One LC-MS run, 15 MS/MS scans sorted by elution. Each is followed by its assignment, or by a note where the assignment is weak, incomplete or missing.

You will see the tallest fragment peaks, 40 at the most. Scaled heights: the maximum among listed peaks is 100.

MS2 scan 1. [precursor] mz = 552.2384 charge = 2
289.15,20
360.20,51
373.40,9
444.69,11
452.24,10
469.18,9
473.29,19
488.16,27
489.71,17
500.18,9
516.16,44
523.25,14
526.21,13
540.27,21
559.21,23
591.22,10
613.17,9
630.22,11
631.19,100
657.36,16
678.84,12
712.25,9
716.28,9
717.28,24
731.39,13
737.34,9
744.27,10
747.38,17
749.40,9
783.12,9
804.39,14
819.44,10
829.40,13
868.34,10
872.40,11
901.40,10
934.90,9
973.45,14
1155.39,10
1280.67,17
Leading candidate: unassigned

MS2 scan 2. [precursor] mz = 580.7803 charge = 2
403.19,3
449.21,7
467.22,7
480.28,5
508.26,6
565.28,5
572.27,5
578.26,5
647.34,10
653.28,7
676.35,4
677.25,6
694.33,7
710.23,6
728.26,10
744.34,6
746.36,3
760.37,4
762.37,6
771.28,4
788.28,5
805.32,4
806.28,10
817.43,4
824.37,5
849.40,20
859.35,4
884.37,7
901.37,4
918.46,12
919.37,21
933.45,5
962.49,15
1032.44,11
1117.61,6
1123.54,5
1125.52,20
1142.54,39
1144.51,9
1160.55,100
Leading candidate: KLLEGEEYR with an aluminium ion in place of three protons (+23.958 Da) (unlocalised), strong, 90%
Fragment ions: y3-H2O at 449.21, y3 at 467.22, b4 at 508.26, b5 at 565.28, y4-H2O at 578.26, y5 at 653.28, b6 at 694.33, y6-H2O at 788.28, y6 at 806.28, y7 at 919.37, y8 at 1032.44

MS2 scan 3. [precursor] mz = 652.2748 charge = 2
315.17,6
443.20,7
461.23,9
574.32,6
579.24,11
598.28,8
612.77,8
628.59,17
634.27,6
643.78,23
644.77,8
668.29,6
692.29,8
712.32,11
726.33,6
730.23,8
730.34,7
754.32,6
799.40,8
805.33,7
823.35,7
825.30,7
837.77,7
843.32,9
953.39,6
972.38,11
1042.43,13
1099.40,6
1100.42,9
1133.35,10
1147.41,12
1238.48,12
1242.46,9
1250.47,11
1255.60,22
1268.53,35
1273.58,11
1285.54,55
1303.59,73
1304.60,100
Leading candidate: NFSDNQLQEGK with an aluminium ion in place of three protons (+23.958 Da) (unlocalised), weak, 40% / none of these, weak, 60%
Fragment ions: y3-H2O at 315.17, y4 at 461.23, y5 at 574.32, p-NH3++ at 643.78, b6 at 730.23, y7-NH3 at 799.40, b7-H2O at 825.30, b7 at 843.32, y9 at 1042.43, b9 at 1100.42

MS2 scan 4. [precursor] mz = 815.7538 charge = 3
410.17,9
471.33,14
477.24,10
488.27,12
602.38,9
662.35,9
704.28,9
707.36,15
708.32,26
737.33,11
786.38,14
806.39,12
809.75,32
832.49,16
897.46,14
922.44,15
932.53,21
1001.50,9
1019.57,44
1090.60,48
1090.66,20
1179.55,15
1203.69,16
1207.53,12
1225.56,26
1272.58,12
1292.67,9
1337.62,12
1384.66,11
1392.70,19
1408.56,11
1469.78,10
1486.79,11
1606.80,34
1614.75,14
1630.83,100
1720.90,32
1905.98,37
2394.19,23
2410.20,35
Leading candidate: QPGGSLNANTSNTIASTSATTPVKK, strong, 90%
Fragment ions: b5-NH3 at 410.17, y4 at 471.33, b8-NH3 at 708.32, p-H2O+++ at 809.75, b10-H2O at 922.44, y9 at 932.53, y10 at 1019.57, y11 at 1090.60, y12 at 1203.69, b14-H2O at 1337.62, b17 at 1614.75, y17 at 1720.90, y19 at 1905.98

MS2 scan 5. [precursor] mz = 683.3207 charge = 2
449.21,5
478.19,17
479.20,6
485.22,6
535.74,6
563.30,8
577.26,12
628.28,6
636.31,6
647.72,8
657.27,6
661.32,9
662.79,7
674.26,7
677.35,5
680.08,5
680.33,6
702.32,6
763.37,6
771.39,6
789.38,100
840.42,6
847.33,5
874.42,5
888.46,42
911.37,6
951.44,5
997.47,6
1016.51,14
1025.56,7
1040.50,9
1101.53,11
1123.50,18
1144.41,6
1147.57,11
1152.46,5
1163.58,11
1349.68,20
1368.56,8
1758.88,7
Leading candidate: SDFQVNLNN(+0.98)ASR, very weak, 35% / SDFQVNLN(+0.98)NASR, very weak, 25% / SDFQVN(+0.98)LNNASR, very weak, 20% / none of these, very weak, 20%
Too few site-determining ions to place the modification firmly.
Fragment ions, taking the likeliest candidate: b4 at 478.19, b5 at 577.26, y7 at 789.38, y8 at 888.46, y9 at 1016.51, y10 at 1163.58

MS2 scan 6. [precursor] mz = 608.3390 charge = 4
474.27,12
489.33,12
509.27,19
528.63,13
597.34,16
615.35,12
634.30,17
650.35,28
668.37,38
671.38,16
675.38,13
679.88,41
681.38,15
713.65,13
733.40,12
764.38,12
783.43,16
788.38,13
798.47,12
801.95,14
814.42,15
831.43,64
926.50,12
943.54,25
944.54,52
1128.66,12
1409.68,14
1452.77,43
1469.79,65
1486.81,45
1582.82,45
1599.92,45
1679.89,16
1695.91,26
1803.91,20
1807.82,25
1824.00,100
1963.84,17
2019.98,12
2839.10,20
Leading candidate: QQIK(+27.99)AAYLQETGKPLDETLKK, moderate, 70% / (+27.99)-QQIKAAYLQETGKPLDETLKK, very weak, 20% / none of these, very weak, 10%
Too few site-determining ions to place the modification firmly.
Fragment ions, taking the likeliest candidate: y4 at 489.33, b4-NH3 at 509.27, b5 at 597.34, y11++ at 615.35, b6-H2O at 650.35, b6 at 668.37, y12++ at 679.88, y6 at 733.40, b7-NH3 at 814.42, b7 at 831.43, b8-H2O at 926.50, y8 at 943.54, y10 at 1128.66, b13-H2O at 1469.79, y13 at 1486.81, y14 at 1599.92, b15-H2O at 1679.89

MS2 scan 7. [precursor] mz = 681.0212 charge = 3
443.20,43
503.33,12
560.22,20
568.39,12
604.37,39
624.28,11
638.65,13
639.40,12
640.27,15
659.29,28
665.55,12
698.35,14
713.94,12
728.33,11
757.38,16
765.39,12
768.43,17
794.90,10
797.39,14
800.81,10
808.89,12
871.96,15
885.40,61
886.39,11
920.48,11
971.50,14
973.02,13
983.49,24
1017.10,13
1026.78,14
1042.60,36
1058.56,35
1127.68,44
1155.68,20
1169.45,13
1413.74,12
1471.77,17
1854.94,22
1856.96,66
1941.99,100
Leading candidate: VSLDVNHFAPDELTVK(+27.99)TK, very weak, 25% / VSLDVNHFAPDELTVKTK(+27.99), very weak, 10% / none of these, moderate, 65%
Too few site-determining ions to place the modification firmly.
Fragment ions, taking the likeliest candidate: y5 at 604.37, b7 at 765.39, y17++ at 971.50, b9 at 983.49, y9 at 1058.56, y12 at 1413.74, y16 at 1854.94, y17 at 1941.99

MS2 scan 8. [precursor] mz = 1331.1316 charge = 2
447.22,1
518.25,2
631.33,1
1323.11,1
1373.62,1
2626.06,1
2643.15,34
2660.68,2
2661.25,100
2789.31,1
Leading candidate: VSSSSSGAYGGGYGGVLTASDGLLAGNEK, weak, 60% / none of these, weak, 40%
Fragment ions: y4 at 447.22, y5 at 518.25, y6 at 631.33, b16 at 1373.62, p at 2661.25

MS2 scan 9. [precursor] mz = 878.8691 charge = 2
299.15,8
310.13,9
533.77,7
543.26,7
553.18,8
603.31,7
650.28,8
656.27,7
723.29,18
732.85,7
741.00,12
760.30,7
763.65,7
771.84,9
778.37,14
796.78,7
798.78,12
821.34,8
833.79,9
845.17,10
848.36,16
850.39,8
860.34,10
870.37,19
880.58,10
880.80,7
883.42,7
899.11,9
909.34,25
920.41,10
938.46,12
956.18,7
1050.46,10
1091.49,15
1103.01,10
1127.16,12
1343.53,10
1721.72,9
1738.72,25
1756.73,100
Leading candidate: AAGDVDIGDAAYYFER with an aluminium ion in place of three protons (+23.958 Da) (unlocalised), weak, 40% / none of these, weak, 60%
Fragment ions: b6 at 553.18, b8 at 723.29, p-NH3++ at 870.37, b10 at 909.34, y9 at 1091.49, y11 at 1343.53, p at 1756.73

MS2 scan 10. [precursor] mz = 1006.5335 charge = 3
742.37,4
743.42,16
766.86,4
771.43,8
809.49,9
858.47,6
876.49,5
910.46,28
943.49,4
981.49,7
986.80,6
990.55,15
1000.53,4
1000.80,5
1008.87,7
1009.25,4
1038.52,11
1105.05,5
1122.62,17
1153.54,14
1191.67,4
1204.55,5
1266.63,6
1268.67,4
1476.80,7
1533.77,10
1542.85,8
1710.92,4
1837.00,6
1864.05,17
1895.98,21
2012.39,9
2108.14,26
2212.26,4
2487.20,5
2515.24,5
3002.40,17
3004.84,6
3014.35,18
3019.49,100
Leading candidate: GLLAQGLRPESPPPAGPLLN(+0.98)GAPAGESPQPK, strong, 90%
Fragment ions: y7 at 742.37, b16++ at 771.43, b8 at 809.49, b18++ at 876.49, y9 at 910.46, y10 at 981.49, b20++ at 990.55, p-H2O+++ at 1000.53, y11 at 1038.52, y23++ at 1105.05, b11 at 1122.62, y12 at 1153.54, y13 at 1266.63, y16 at 1533.77, y20 at 1895.98, b22 at 2108.14

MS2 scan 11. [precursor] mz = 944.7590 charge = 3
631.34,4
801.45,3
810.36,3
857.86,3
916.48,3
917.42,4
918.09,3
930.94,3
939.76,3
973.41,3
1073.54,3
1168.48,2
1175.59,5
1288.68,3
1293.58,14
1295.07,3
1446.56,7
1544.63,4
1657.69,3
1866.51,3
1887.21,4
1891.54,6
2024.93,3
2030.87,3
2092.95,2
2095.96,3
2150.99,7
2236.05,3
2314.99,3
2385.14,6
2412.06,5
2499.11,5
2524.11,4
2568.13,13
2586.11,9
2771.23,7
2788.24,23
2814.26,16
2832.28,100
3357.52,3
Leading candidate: no confident match

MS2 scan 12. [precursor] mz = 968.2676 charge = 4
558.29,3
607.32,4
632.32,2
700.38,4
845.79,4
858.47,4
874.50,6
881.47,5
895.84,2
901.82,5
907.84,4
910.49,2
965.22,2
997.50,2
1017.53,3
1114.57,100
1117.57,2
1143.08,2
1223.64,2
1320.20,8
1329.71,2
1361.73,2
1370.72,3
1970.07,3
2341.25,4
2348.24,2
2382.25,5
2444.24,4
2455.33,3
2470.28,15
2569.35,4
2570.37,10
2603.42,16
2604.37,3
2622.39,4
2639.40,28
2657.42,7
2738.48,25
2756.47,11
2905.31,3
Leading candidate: unassigned

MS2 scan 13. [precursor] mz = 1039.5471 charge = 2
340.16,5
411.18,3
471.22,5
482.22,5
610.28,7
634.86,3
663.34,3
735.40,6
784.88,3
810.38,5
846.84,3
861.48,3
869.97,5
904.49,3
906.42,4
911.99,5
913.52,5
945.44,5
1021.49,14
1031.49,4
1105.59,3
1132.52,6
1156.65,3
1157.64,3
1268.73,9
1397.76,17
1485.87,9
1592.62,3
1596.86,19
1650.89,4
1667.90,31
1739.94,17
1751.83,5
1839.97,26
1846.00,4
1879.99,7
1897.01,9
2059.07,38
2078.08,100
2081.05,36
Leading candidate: GIIRPGTAFELLEAQAATGY, strong, 90%
Fragment ions: y4 at 411.18, y5 at 482.22, y6 at 610.28, b12++ at 634.86, b17++ at 869.97, y9-NH3 at 906.42, b18-NH3++ at 911.99, b9 at 913.52, b12 at 1268.73, b13 at 1397.76, b15 at 1596.86, b16-NH3 at 1650.89, b16 at 1667.90, b18 at 1839.97, b19-NH3 at 1879.99, b19 at 1897.01, p at 2078.08

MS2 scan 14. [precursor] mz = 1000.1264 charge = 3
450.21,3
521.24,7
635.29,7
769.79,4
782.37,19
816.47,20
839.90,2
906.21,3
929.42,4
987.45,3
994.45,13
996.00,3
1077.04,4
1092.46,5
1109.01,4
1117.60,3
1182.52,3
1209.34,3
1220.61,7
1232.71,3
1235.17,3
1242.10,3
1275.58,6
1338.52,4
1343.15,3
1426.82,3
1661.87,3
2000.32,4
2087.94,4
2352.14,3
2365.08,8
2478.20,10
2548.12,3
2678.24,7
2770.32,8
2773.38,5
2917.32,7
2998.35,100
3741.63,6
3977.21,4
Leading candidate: RLYVGNIPFGITEEAM(+31.99)MDFFNAQM(+15.99)R, very weak, 20% / RLYVGNIPFGITEEAMM(+31.99)DFFNAQM(+15.99)R, very weak, 20% / none of these, weak, 60%
Too few site-determining ions to place the modification firmly.
Fragment ions, taking the likeliest candidate: y3 at 450.21, y4 at 521.24, y5 at 635.29, y12++ at 769.79, y6 at 782.37, b7 at 816.47, y7 at 929.42, p-NH3+++ at 994.45, b19++ at 1109.01, b10 at 1117.60, b20++ at 1182.52, y10 at 1338.52, y22-H2O at 2548.12, p at 2998.35

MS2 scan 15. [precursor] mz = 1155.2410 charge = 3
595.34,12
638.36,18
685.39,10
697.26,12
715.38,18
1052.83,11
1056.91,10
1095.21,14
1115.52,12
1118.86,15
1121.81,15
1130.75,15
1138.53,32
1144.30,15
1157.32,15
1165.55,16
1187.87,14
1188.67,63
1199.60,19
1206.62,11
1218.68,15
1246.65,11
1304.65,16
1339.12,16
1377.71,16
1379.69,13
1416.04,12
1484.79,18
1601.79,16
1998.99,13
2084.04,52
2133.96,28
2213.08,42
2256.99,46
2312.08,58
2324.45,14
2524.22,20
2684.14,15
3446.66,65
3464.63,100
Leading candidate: not identified

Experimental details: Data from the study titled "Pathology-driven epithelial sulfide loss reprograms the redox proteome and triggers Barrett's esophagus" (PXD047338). The origin of the sample is Homo sapiens. The sample: material: esophageal biopsy. The proteins underwent trypsin digestion. Measured on timsTOF Pro 2.